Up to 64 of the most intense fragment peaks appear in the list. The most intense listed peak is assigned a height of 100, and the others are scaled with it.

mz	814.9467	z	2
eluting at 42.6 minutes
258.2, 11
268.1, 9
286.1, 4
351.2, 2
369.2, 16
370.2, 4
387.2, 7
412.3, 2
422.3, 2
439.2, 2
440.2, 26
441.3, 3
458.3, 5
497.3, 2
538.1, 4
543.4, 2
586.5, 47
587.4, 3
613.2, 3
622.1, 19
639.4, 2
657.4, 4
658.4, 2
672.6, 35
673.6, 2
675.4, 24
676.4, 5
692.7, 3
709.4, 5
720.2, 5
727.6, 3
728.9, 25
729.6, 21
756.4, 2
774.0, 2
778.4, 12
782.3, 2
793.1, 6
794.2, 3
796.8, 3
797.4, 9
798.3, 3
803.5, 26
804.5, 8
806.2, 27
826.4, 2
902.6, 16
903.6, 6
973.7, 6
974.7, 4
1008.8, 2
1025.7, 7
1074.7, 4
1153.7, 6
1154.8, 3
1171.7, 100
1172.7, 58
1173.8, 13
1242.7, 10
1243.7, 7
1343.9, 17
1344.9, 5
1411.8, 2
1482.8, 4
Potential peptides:
1) [+57.0215]-DLTAPTAVKPTTSAAK (confidence 0.80)
2) D[+57.0215]LTAPTAVKPTTSAAK (confidence 0.10)
Measured neutral mass: 1627.879 Da
Annotation for the first candidate:
675.4 y7
803.5 y8
902.6 y9
973.7 y10
1074.7 y11
1171.7 y12
586.5 y12^2+
1242.7 y13
622.1 y13^2+
1343.9 y14
672.6 y14^2+
728.9 y15^2+
286.1 b2
387.2 b3
458.3 b4
826.4 b8
1411.8 b14
1482.8 b15
657.4 y7-H2O
1153.7 y12-H2O
268.1 b2-H2O
369.2 b3-H2O
440.2 b4-H2O
709.4 b7-H2O
258.2 a2
806.2 precursor-H2O^2+
441.3 b4-H2O M+1
676.4 y7 M+1
804.5 y8 M+1
903.6 y9 M+1
974.7 y10 M+1
1172.7 y12 M+1
1243.7 y13 M+1
1344.9 y14 M+1

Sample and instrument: Organism(s): Staphylococcus aureus subsp. aureus str. Newman. Sample conditions: strain: Newman; material: cells; medium: chemically defined medium without methionine; treatment: methionine addition after methionine deprivation; dose: 10 mM methionine; time: 240 min after methionine addition; method: Orbitrap Elite, label-free. Digested with trypsin. Dissociation method: CID. Fragment m/z values are accurate only to about 0.5.